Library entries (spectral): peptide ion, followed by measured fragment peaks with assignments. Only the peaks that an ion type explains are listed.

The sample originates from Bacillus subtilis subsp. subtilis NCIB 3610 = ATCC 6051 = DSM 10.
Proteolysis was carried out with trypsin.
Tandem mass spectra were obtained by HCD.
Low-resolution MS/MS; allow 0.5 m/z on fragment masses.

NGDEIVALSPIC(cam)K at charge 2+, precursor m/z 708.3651
270.16=24 <b3-NH3>
287.14=38 <b3>
307.19=58 <y2>
399.14=26 <b4-NH3>
416.09=56 <b4>
517.17=100 <y4>
529.15=21 <b5>
604.24=66 <y5>
651.44=65 <y12++>
699.51=31 <prec-H2O++>
717.34=43 <y6>
788.38=77 <y7>
887.43=80 <y8>
888.44=32 <y8 isotope>
ID confidence: almost certain

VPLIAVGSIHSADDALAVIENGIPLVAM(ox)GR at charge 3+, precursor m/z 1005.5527
310.15=14 <b3>
395.19=17 <a4>
423.22=11 <b4>
450.22=14 <y4>
494.23=17 <b5>
549.16=8 <y5>
593.37=8 <b6>
724.25=41 <b15++>
759.35=100 <y7>
760.30=44 <y7 isotope>
780.46=27 <b16++>
816.32=53 <b17++>
872.53=9 <y8>
929.41=17 <y9>
930.55=8 <y9 isotope>
1043.43=14 <y10 or b21++>
1145.57=9 <b12>
1172.52=17 <y11>
1173.57=14 <y11 isotope>
ID confidence: almost certain

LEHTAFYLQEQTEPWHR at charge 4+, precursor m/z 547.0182
595.20=100 <y4>
596.24=45 <y4 isotope>
606.21=23 <y9++>
699.26=38 <b6>
700.31=13 <b6 isotope>
724.18=14 <y5>
817.35=19 <y12++>
825.29=24 <y6>
826.35=13 <y6 isotope>
862.28=34 <b7>
ID confidence: almost certain